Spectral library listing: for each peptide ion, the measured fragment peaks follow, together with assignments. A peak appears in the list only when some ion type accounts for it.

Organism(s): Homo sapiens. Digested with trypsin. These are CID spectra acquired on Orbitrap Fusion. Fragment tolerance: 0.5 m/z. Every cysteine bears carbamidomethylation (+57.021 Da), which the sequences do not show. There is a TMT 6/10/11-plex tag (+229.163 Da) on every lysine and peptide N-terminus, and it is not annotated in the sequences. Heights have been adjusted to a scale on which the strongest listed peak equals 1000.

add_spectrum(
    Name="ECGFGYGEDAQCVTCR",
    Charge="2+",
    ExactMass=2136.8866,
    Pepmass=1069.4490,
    msms=[(894.16,1000,"y7"),(1244.25,818,"b9"),(695.26,229,"y5"),(1415.49,206,"y12"),(943.33,196,"b6"),(1779.73,195,"y15"),(1245.17,184,"b9 iso1"),(1443.56,159,"b11"),(723.27,132,"b4"),(780.16,119,"b5"),(1619.75,113,"y14"),(1702.80,107,"b13"),(1315.30,92,"b10"),(1358.49,81,"y11"),(1060.20,75,"parent-H2O^2")]
)
How sure: 0.99